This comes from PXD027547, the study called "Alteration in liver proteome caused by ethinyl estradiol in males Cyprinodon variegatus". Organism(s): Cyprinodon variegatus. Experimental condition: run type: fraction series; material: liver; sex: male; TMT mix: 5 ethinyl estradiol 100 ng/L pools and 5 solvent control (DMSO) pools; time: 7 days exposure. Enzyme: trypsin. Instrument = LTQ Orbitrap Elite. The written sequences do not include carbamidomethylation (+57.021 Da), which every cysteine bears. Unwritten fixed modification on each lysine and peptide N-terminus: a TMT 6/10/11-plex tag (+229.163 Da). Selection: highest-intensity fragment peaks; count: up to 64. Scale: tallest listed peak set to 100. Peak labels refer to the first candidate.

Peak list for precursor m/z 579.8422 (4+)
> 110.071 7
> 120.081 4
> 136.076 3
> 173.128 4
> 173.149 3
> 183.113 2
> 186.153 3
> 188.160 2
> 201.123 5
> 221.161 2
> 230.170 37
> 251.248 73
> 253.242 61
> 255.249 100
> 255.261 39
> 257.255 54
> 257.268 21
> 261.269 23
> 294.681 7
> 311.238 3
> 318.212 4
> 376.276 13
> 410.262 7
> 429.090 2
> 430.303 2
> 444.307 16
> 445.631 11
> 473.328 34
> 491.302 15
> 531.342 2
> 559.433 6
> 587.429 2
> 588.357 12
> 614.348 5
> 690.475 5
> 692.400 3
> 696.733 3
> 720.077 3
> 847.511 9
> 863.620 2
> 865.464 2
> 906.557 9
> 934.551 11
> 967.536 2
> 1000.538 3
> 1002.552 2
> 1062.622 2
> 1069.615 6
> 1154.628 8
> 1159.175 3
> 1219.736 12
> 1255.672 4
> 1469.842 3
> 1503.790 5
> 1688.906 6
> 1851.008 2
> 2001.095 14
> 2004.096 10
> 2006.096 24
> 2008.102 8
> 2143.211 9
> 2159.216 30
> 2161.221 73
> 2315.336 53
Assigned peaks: y1 at 376.28, y2 at 473.33, y4^2 at 444.31, y6^2 at 531.34, y8 at 1219.74, y10 at 1469.84, y12^2 at 865.46, b1 at 587.43, b3 at 847.51, b4 at 934.55, b6 at 1154.63, b7 at 1255.67, a1 at 559.43, a2 at 690.48, Y immonium at 136.08, cleaved tag at 230.17
Candidate: KMESYGTSSGKPK [strong, 90%]
Modified residues: only the fixed ones; Elemental formula: C91[13C]16H178N20[15N]4O29S; Calculated monoisotopic mass: 2315.3330 Da; Precursor error: +2.9 ppm; Share of listed intensity explained: 18%; Bond coverage: 9 of 12; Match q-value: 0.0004; Measured neutral mass: 2315.340 Da; Order not shown by the fragments: M2-E3, G10-K11